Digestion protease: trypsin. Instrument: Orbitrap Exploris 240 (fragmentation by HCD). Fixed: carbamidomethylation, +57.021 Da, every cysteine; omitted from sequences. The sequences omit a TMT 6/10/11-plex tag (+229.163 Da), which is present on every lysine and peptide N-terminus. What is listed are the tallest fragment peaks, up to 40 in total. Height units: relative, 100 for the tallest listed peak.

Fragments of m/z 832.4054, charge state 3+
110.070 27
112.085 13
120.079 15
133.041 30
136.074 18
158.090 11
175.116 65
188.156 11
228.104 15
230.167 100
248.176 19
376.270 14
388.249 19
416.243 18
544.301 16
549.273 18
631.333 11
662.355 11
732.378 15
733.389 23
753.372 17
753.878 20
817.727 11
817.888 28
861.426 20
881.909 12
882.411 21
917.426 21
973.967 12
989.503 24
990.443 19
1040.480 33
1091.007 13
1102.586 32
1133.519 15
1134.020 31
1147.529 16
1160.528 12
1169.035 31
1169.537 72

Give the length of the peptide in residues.
19 residues in total.

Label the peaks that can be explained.
175.116 y1 | 549.273 y4 | 662.355 y5 | 733.389 y6 | 989.503 y8 | 1102.586 y9 | 753.372 y12(2+) | 882.411 y14(2+) | 1040.480 y18(2+) | 416.243 b1 | 544.301 b3 | 631.333 b4 | 732.378 b5 | 861.426 b6 | 817.888 b12(2+) | 881.909 b13(2+) | 917.426 b14(2+) | 973.967 b15(2+) | 158.090 y1-NH3 | 388.249 a1 | 112.085 imm. R-NH3 | 133.041 imm. C(cam) | 230.167 tag ion | 753.878 y12(2+) 13C

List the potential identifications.
WGASTEECSRLQQALTCLR, 99%

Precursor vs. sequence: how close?
Theoretical m/z = 832.4159, thus error = -12.7 ppm.

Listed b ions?
b1, b3, b4, b5, b6, b12, b13, b14 and b15.

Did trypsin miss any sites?
Yes; the enzyme missed 1, after R10.